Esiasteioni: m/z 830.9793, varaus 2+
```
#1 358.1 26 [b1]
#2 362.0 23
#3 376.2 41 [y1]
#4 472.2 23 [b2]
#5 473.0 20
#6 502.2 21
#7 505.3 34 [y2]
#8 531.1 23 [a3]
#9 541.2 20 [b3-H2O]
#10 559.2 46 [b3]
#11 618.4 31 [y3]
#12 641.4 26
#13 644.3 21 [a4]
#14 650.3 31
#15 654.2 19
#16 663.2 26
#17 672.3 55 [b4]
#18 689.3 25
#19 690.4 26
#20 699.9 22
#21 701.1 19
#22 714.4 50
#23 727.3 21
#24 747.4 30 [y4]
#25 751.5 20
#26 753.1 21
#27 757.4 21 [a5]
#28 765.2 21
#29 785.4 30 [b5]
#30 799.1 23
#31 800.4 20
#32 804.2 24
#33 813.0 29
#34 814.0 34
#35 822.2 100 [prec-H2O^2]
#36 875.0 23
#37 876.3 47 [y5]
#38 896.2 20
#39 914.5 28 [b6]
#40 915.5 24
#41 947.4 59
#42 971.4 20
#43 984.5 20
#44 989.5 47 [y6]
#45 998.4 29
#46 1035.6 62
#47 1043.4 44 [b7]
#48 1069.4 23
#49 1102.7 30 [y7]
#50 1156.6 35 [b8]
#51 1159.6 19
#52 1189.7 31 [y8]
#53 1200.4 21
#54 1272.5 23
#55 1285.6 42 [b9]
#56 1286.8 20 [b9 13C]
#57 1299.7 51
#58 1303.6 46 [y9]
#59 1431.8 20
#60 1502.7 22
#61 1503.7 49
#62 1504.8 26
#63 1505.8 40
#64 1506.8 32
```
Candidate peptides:
1. (+229.16)-QNSIIEELEK(+229.16) | 99%
Mods: a TMT 6/10/11-plex tag on the N-terminus and a TMT 6/10/11-plex tag on K10; Elemental formula: C67[13C]8H127N15[15N]2O24; Calculated monoisotopic mass: 1659.9449 Da; Mass error: -0.5 ppm; Backbone bonds with an ion: 9 of 9; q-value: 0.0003; Species: Homo sapiens; Order taken from the database: none

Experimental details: Source species: Homo sapiens. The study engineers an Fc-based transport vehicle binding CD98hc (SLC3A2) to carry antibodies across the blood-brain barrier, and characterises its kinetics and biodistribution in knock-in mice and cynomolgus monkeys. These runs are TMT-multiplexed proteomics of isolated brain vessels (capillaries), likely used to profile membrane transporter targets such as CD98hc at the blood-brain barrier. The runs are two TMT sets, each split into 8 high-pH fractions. Cleaved with trypsin. For these measurements the instrument was Orbitrap Fusion and fragmentation was done by CID. Low-resolution MS/MS; allow 0.5 m/z on fragment masses.